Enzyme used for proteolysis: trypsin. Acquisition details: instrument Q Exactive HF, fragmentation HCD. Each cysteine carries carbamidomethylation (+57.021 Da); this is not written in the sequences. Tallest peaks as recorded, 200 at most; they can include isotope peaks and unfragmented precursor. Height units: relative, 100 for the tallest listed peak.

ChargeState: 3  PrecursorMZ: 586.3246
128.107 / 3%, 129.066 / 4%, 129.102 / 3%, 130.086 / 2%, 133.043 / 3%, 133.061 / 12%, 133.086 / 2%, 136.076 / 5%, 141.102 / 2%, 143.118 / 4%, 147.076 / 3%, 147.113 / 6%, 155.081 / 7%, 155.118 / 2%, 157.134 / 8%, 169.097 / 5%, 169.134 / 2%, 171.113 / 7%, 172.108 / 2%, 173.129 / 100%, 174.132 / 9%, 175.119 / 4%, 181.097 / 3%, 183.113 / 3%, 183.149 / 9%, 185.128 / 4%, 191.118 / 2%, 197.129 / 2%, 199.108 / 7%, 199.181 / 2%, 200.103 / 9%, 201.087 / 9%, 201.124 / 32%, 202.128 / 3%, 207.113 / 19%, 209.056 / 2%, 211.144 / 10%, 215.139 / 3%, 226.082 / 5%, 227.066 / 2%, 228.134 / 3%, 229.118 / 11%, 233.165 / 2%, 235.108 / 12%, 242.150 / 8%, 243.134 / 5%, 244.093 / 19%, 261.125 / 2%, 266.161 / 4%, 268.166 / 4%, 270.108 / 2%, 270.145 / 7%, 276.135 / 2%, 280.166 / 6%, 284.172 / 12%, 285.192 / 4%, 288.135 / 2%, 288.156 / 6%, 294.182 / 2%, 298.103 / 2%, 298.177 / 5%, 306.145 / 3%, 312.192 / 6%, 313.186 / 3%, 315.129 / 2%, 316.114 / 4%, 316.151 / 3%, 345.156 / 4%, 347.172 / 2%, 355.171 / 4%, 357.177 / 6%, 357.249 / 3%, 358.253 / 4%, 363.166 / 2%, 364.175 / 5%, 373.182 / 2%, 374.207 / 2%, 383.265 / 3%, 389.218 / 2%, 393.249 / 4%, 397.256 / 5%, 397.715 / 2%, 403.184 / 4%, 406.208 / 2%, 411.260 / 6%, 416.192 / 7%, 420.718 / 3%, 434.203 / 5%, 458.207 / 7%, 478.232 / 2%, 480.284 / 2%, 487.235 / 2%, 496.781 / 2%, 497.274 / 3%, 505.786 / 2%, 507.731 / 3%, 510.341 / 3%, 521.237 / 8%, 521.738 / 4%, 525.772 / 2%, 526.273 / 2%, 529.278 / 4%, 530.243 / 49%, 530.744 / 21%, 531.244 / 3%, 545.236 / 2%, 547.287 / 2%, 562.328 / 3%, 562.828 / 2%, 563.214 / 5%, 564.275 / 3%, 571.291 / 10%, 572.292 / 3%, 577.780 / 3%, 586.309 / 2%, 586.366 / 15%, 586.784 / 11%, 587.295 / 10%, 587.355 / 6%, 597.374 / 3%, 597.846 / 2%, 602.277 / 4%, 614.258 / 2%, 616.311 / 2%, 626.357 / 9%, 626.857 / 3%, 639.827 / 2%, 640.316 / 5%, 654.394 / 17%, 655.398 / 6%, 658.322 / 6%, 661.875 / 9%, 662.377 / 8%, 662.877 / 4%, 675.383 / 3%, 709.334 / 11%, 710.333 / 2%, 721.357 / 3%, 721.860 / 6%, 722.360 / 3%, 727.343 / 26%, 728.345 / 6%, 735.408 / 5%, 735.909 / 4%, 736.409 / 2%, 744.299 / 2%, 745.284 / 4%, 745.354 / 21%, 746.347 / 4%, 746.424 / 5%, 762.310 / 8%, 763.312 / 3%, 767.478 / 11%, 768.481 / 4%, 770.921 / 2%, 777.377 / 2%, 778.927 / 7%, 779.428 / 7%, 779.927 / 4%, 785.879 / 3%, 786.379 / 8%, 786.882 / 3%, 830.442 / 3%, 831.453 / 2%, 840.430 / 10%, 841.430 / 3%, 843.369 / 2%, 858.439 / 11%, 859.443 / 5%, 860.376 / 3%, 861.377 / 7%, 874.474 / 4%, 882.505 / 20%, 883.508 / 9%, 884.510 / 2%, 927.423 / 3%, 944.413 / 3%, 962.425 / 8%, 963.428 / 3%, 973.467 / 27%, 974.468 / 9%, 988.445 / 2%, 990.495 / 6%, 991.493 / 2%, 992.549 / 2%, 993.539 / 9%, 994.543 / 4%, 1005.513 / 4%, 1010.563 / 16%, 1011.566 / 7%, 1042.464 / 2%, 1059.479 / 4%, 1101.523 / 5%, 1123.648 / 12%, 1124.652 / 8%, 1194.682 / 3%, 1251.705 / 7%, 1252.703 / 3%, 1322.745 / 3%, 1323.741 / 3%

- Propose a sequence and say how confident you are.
  SLSFAGALQDLGSLLHK
Match probability: 0.99
Other possibilities: nothing close

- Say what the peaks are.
  129.102	y1-H2O+
130.086	y1-NH3+
147.113	y1+
173.129	a2+
174.132	a2+ isotope
183.113	b2-H2O+
200.103	AGA internal
201.124	b2+
202.128	b2+ isotope
242.150	GAL internal
266.161	y2-H2O+
270.145	b3-H2O+
276.135	FAG internal
284.172	y2+
288.135	SFA-H2O internal
288.156	b3+
306.145	SFA internal
313.186	ALQ internal
347.172	FAGA internal
357.177	LQD internal
363.166	SFAG internal
397.256	y3+
496.781	y9-H2O++
497.274	y9-NH3++
505.786	y9++
510.341	y4+
562.328	y10++
562.828	y10++ isotope
597.374	y5+
597.846	y11++
616.311	b7-H2O+
626.357	y12++
626.857	y12++ isotope
654.394	y6+
655.398	y6+ isotope
661.875	y13++
662.377	y13++ isotope
662.877	y13++ 2nd isotope
735.408	y14++
735.909	y14++ isotope
736.409	y14++ 2nd isotope
767.478	y7+
768.481	y7+ isotope
778.927	y15++
779.428	y15++ isotope
779.927	y15++ 2nd isotope
858.439	b9-NH3+
859.443	b9-NH3+ isotope
882.505	y8+
883.508	y8+ isotope
884.510	y8+ 2nd isotope
973.467	b10-NH3+
974.468	b10-NH3+ isotope
990.495	b10+
991.493	b10+ isotope
992.549	y9-H2O+
993.539	y9-NH3+
994.543	y9-NH3+ isotope
1010.563	y9+
1011.566	y9+ isotope
1123.648	y10+
1124.652	y10+ isotope
1194.682	y11+
1251.705	y12+
1252.703	y12+ isotope
1322.745	y13+
1323.741	y13+ isotope

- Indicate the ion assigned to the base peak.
  m/z 173.129 is a2+: the first 2 residues (SL), charge 1+, minus CO.

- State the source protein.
  DNA polymerase III subunit gamma/tau (dnaX, Q0K937), residues 304 to 320.

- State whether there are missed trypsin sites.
  The peptide contains none.